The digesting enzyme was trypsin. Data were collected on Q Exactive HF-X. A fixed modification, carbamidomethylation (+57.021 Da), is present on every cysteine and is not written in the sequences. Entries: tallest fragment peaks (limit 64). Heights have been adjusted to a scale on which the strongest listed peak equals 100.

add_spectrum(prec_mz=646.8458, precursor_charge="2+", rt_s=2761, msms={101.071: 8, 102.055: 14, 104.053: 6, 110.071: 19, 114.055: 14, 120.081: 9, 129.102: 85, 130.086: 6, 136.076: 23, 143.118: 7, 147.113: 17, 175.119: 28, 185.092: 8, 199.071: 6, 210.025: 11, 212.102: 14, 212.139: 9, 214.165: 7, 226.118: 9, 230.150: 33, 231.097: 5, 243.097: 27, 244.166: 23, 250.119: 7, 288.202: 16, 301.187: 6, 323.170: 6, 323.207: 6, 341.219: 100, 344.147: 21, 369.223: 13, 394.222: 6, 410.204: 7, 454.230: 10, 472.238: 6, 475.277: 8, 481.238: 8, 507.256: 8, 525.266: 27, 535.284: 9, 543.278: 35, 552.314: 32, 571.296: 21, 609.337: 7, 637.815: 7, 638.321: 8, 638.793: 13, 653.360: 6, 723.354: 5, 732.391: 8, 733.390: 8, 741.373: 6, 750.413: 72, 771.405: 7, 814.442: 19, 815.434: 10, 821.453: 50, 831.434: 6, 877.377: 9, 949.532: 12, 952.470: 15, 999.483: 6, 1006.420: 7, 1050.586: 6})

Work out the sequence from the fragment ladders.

Taking the precursor at m/z 646.8458 with its charge of 2+, we get a neutral mass of 1291.677 Da.

Start at 19.018 (water plus a proton) and follow the y series from the C-terminus:
y1 147.113: +128.095 = K
y2 244.166: +97.053 = P
y3 341.219: +97.053 = P
y5 552.314: +211.095 = possibly N + P
y6 653.360: +101.046 = T
y7 750.413: +97.053 = P
y8 821.453: +71.040 = A
y9 949.532: +128.079 = K
y10 1050.586: +101.054 = T
From the final y ion to the full peptide (MH+): 242.10 = possibly N + Q

Reading the b ions from the N-terminus, with a proton (1.007) as the start:
b1 114.055: +113.048 = A with the terminal +42.01
b2 243.097: +129.042 = E
b3 344.147: +101.050 = T
b4 472.238: +128.091 = K
b5 543.278: +71.040 = A
b7 741.373: +198.095 = possibly P + T
b9 952.470: +211.097 = possibly N + P
Whole peptide (MH+, less water) minus the last b ion: 322.20 = a gap, not read here

Partial sequence: [+42.0106]-AETKAPT[gap 211.097]PPK.

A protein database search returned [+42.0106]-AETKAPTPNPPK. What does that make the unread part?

PN accounts for the 211.097 gap (calc. 211.096).
The peptide's calculated mass is 1291.677 Da.

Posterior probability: 0.99
Ions assigned:
- y1, 147.11
- y2, 244.17
- y3, 341.22
- y5, 552.31
- y6, 653.36
- y7, 750.41
- y8, 821.45
- y9, 949.53
- y9 2+, 475.28
- y10, 1050.59
- b1, 114.06
- b2, 243.10
- b3, 344.15
- b4, 472.24
- b5, 543.28
- b7, 741.37
- b9, 952.47
- b10 2+, 525.27
- y1-H2O, 129.10
- y1-NH3, 130.09
- y3-H2O, 323.21
- y5-NH3, 535.28
- y7-NH3, 733.39
- b4-H2O, 454.23
- int PN, 212.10
- int TK-H2O, 212.14
- int TK, 230.15
- int ET, 231.10
- int TKA, 301.19
- int PTPN, 410.20
- int PTPNP, 507.26
- imm(E), 102.06